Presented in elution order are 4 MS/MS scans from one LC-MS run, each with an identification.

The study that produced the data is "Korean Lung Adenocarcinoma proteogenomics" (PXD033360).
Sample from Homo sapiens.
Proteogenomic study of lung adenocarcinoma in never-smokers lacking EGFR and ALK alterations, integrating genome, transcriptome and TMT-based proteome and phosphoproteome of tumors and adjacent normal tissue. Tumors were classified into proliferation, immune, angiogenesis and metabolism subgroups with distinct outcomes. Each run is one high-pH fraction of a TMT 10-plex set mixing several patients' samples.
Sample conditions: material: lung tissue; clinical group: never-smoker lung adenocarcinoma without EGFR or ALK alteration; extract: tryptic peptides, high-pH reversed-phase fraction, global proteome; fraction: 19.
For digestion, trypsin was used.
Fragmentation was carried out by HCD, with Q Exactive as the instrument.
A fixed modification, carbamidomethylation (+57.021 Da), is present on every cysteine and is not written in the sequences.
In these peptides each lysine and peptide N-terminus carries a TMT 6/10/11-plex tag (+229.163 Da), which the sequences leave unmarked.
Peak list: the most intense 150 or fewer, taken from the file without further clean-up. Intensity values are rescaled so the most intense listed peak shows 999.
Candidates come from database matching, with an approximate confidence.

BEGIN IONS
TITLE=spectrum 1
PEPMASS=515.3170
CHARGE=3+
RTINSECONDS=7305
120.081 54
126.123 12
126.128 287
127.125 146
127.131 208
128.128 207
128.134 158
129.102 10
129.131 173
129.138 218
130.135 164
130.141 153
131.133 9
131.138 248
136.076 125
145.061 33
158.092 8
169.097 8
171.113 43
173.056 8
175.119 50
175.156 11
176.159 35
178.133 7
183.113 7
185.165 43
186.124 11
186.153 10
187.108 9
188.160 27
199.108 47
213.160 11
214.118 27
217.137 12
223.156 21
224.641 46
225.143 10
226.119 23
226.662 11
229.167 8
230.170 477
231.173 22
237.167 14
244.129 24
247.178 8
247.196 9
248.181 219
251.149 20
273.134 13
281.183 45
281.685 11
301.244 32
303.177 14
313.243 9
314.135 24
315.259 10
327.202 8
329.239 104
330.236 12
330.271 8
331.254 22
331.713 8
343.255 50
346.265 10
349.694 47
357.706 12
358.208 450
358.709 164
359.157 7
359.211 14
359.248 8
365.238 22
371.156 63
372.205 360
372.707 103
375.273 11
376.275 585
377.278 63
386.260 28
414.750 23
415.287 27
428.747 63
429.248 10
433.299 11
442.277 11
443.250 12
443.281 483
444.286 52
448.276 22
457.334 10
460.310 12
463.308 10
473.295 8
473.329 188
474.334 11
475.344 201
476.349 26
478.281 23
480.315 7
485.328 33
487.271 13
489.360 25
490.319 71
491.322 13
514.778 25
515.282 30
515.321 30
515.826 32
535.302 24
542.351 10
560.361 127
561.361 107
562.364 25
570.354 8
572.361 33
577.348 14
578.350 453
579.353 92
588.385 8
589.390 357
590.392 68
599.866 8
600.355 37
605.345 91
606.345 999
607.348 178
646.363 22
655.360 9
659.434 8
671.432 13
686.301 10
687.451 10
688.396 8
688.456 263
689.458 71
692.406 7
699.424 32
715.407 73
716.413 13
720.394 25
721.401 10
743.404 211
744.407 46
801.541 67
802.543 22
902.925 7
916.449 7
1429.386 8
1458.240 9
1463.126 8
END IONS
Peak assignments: 376.275 [y1 +K], 475.344 [y2 +V], 589.390 [y3 +N], 688.456 [y4 +V], 801.541 [y5 +L], 329.239 [b1 +V], 443.281 [b2 +N], 606.345 [b3 +Y], 743.404 [b4 +H], 372.205 [b4 2+], 428.747 [b5 2+ +L], 478.281 [b6 2+ +V], 535.302 [b7 2+ +N], 359.248 [y1-NH3], 457.334 [y2-H2O], 572.361 [y3-NH3], 671.432 [y4-NH3], 301.244 [a1], 415.287 [a2], 578.350 [a3], 715.407 [a4], 185.165 [int. LV-CO], 186.124 [int. VN-CO], 213.160 [int. LV], 214.118 [int. VN], 223.156 [int. HL-CO], 251.149 [int. HL], 327.202 [int. LVN], 136.076 [Y immonium], 230.170 [tag ion], 126.123 [tag reporter], 126.128 [tag reporter], 127.125 [tag reporter], 127.131 [tag reporter], 128.128 [tag reporter], 128.134 [tag reporter], 129.131 [tag reporter], 129.138 [tag reporter], 130.135 [tag reporter], 130.141 [tag reporter], 131.133 [tag reporter], 131.138 [tag reporter], 231.173 [tag ion isotope], 372.707 [b4 2+ isotope], 377.278 [y1 isotope], 429.248 [b5 2+ isotope], 444.286 [b2 isotope], 476.349 [y2 isotope], 579.353 [a3 isotope], 590.392 [y3 isotope], 607.348 [b3 isotope], 689.458 [y4 isotope], 716.413 [a4 isotope], 744.407 [b4 isotope], 802.543 [y5 isotope]
Best hit: VNYHLVNVK
Confidence: 0.99
Precursor error: +0.2 ppm
Organism: Homo sapiens

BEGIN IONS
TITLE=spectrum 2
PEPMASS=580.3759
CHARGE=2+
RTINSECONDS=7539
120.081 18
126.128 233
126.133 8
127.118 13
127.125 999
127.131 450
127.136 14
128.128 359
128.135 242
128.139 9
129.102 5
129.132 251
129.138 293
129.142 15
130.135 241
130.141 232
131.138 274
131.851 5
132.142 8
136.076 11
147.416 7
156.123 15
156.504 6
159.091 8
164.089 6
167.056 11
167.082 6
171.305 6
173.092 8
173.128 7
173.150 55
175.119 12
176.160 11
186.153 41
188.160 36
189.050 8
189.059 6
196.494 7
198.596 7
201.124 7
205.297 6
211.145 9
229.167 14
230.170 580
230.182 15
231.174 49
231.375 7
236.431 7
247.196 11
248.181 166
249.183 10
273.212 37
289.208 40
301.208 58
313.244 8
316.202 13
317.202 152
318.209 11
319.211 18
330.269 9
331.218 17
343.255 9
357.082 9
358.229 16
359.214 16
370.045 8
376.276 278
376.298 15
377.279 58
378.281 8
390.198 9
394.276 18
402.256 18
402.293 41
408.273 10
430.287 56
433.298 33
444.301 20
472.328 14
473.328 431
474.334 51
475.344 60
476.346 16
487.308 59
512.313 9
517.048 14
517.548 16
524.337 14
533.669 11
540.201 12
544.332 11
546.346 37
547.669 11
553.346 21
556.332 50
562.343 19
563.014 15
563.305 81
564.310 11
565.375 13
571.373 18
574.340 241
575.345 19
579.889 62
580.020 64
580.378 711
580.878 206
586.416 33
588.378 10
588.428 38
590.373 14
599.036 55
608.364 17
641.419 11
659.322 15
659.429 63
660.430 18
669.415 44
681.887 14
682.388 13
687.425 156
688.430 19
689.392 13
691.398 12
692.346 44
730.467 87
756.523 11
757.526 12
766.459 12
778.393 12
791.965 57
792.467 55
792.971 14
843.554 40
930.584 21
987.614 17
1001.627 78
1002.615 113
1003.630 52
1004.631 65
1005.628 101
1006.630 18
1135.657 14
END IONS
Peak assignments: 376.276 [y1 +K], 473.328 [y2 +P], 586.416 [y3 +L], 730.467 [y5 +GS], 843.554 [y6 +L], 317.202 [b1 +S], 430.287 [b2 +L], 487.308 [b3 +G], 574.340 [b4 +S], 687.425 [b5 +L], 556.332 [b4-H2O], 669.415 [b5-H2O], 289.208 [a1], 402.293 [a2], 546.346 [a4], 659.429 [a5], 571.373 [prec-H2O 2+], 580.378 [prec 2+], 173.128 [int. SL-CO], 201.124 [int. SL], 211.145 [int. LP], 230.170 [tag ion], 126.128 [tag reporter], 126.133 [tag reporter], 127.125 [tag reporter], 127.131 [tag reporter], 127.136 [tag reporter], 128.128 [tag reporter], 128.135 [tag reporter], 128.139 [tag reporter], 129.132 [tag reporter], 129.138 [tag reporter], 129.142 [tag reporter], 130.135 [tag reporter], 130.141 [tag reporter], 131.138 [tag reporter], 132.142 [tag reporter isotope], 231.174 [tag ion isotope], 318.209 [b1 isotope], 377.279 [y1 isotope], 378.281 [y1 2nd isotope], 474.334 [y2 isotope], 575.345 [b4 isotope], 580.878 [prec 2+ isotope], 660.430 [a5 isotope], 688.430 [b5 isotope]
Best hit: SLGSLPK
Confidence: 0.99
Precursor error: -0.5 ppm
Organism: Homo sapiens

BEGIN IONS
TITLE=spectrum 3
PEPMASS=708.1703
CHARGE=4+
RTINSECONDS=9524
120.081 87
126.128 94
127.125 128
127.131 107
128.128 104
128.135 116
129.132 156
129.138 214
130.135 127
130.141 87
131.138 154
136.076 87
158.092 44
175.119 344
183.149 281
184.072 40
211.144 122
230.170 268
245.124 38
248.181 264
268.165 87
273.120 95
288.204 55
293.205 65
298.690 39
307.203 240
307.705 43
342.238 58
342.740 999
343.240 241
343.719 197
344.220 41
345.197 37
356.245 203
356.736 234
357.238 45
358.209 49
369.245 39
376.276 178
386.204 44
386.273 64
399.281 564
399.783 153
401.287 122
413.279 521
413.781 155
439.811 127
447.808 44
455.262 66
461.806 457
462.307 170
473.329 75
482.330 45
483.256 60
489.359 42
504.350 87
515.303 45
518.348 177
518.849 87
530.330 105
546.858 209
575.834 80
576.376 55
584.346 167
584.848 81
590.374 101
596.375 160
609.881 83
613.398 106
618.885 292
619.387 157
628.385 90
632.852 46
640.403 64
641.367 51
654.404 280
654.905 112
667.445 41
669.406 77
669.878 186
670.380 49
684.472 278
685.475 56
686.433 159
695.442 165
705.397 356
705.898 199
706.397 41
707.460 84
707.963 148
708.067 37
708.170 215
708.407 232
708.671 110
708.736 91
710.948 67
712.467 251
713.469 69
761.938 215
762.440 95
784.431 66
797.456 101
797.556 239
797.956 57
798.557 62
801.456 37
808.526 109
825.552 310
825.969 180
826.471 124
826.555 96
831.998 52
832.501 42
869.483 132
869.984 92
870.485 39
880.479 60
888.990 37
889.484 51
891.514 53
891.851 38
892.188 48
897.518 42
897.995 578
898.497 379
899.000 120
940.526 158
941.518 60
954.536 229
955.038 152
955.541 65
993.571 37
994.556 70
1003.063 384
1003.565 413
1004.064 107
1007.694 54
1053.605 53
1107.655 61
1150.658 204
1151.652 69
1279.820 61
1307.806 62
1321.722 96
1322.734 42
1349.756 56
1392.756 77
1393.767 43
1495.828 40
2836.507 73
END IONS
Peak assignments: 175.119 [y1 +R], 288.204 [y2 +L], 401.287 [y3 +L], 530.330 [y4 +E], 686.433 [y5 +R], 343.719 [y5 2+], 801.456 [y6 +D], 584.346 [y10 2+], 641.367 [y11 2+ +N], 669.878 [y12 2+ +G], 705.397 [y13 2+ +A], 761.938 [y14 2+ +I], 797.456 [y15 2+ +A], 825.969 [y16 2+ +G], 869.483 [y17 2+ +S], 897.995 [y18 2+ +G], 954.536 [y19 2+ +L], 1003.063 [y20 2+ +P], 386.273 [b1 +R], 613.398 [b3 +IN], 307.203 [b3 2+], 712.467 [b4 +V], 356.736 [b4 2+], 825.552 [b5 +L], 413.279 [b5 2+], 461.806 [b6 2+ +P], 518.348 [b7 2+ +L], 546.858 [b8 2+ +G], 590.374 [b9 2+ +S], 618.885 [b10 2+ +G], 1307.806 [b11 +A], 654.404 [b11 2+], 710.948 [b12 2+ +I], 831.998 [b15 2+ +AGN], 158.092 [y1-NH3], 669.406 [y5-NH3], 784.431 [y6-NH3], 940.526 [y8-NH3], 1053.605 [y9-NH3], 575.834 [y10-NH3 2+], 632.852 [y11-NH3 2+], 1321.722 [y12-NH3], 1392.756 [y13-NH3], 888.990 [y18-H2O 2+], 889.484 [y18-NH3 2+], 994.556 [y20-NH3 2+], 482.330 [b2-NH3], 596.375 [b3-NH3], 298.690 [b3-NH3 2+], 695.442 [b4-NH3], 808.526 [b5-NH3], 609.881 [b10-H2O 2+], 684.472 [a4], 797.556 [a5], 708.170 [prec 4+], 183.149 [int. LP-CO], 211.144 [int. LP], 268.165 [int. PLG], 273.120 [int. GSGA], 483.256 [int. PLGSGA], 230.170 [tag ion], 126.128 [tag reporter], 127.125 [tag reporter], 127.131 [tag reporter], 128.128 [tag reporter], 128.135 [tag reporter], 129.132 [tag reporter], 129.138 [tag reporter], 130.135 [tag reporter], 130.141 [tag reporter], 131.138 [tag reporter], 307.705 [b3 2+ isotope], 344.220 [y5 2+ isotope], 357.238 [b4 2+ isotope], 413.781 [b5 2+ isotope], 462.307 [b6 2+ isotope], 518.849 [b7 2+ isotope], 584.848 [y10 2+ isotope], 619.387 [b10 2+ isotope], 654.905 [b11 2+ isotope], 670.380 [y12 2+ isotope], 685.475 [a4 isotope], 705.898 [y13 2+ isotope], 706.397 [y13 2+ 2nd isotope], 713.469 [b4 isotope], 762.440 [y14 2+ isotope], 797.956 [y15 2+ isotope], 798.557 [a5 isotope], 826.471 [y16 2+ isotope], 826.555 [b5 isotope], 832.501 [b15 2+ isotope], 869.984 [y17 2+ isotope], 870.485 [y17 2+ 2nd isotope], 898.497 [y18 2+ isotope], 899.000 [y18 2+ 2nd isotope], 955.038 [y19 2+ isotope], 955.541 [y19 2+ 2nd isotope], 1003.565 [y20 2+ isotope], 1004.064 [y20 2+ 2nd isotope], 1322.734 [y12-NH3 isotope], 1393.767 [y13-NH3 isotope]
Best hit: RINVLPLGSGAIAGNPLGVDRELLR
Confidence: 0.99
Precursor error: -1.1 ppm
Organism: Homo sapiens

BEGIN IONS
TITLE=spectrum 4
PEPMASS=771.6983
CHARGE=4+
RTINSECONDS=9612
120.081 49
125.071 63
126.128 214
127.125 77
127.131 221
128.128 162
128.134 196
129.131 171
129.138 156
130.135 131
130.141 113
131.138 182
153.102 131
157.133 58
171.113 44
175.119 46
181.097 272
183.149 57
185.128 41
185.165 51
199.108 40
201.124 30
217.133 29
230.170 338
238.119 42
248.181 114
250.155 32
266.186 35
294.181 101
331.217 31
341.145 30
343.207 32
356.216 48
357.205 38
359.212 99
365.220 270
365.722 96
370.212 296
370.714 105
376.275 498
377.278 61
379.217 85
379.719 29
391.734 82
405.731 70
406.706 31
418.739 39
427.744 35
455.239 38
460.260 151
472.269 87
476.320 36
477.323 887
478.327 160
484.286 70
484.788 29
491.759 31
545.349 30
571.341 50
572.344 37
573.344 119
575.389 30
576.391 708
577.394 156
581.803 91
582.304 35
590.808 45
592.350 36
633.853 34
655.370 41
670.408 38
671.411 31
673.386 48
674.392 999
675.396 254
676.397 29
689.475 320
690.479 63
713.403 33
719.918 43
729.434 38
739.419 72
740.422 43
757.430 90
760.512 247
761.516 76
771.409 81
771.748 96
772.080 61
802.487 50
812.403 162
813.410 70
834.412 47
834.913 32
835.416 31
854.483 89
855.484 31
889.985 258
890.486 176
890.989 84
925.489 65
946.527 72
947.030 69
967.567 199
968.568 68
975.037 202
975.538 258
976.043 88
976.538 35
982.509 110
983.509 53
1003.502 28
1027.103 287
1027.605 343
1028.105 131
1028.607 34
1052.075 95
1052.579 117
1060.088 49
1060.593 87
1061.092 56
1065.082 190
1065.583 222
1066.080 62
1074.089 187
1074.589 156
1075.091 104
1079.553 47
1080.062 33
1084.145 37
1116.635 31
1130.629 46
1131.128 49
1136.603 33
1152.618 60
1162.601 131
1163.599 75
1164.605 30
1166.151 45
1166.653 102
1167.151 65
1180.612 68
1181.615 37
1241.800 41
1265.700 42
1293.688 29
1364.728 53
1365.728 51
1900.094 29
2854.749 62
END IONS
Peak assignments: 376.275 [y1 +K], 477.323 [y2 +T], 576.391 [y3 +V], 689.475 [y4 +I], 760.512 [y5 +A], 1241.800 [y10], 1027.103 [y17 2+], 359.212 [b1 +E], 460.260 [b2 +T], 573.344 [b3 +L], 670.408 [y11-NH3 2+], 757.430 [b5-CH4SO], 854.483 [b6-CH4SO], 967.567 [b7-CH4SO], 331.217 [a1], 545.349 [a3], 341.145 [int. PQD], 472.269 [int. PFAR], 120.081 [F immonium], 230.170 [tag ion], 126.128 [tag reporter], 127.125 [tag reporter], 127.131 [tag reporter], 128.128 [tag reporter], 128.134 [tag reporter], 129.131 [tag reporter], 129.138 [tag reporter], 130.135 [tag reporter], 130.141 [tag reporter], 131.138 [tag reporter], 377.278 [y1 isotope], 478.327 [y2 isotope], 577.394 [y3 isotope], 690.479 [y4 isotope], 761.516 [y5 isotope], 855.484 [b6-CH4SO isotope], 968.568 [b7-CH4SO isotope], 1027.605 [y17 2+ isotope], 1028.105 [y17 2+ 2nd isotope], 1028.607 [y17 2+ 3rd isotope]
Best hit: ETLM[Oxidation]TPIPFARPQDLGPTIAIVTK
Confidence: 0.90
Precursor error: +4.4 ppm
Organism: Homo sapiens